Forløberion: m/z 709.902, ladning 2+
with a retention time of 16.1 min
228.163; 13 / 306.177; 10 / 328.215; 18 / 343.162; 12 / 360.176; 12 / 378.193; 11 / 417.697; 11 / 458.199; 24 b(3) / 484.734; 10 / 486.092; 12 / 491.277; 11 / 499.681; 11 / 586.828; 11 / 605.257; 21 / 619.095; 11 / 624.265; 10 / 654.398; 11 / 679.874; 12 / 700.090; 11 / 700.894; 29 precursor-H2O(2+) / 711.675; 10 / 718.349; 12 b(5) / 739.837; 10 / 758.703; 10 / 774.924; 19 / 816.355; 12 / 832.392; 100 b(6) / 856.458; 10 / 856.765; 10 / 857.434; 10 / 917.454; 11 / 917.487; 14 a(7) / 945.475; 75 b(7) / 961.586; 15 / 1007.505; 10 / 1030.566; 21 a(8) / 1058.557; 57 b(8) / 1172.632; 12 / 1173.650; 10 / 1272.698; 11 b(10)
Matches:
  (+57.02)-REDFLNLLLTK, low
  RED(+57.02)FLNLLLTK, very low
  RE(+57.02)DFLNLLLTK, very low
These differ only in where the modification sits.
Precursor neutral mass: 1417.789 Da

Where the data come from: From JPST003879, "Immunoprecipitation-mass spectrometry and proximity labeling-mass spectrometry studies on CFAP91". Taxonomy: Mus musculus. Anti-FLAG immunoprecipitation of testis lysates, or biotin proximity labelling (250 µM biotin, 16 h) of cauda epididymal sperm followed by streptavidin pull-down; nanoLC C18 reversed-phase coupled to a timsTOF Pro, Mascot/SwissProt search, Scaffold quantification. Sample conditions: method: nanoLC-MS/MS, timsTOF Pro. The proteins were cleaved with trypsin.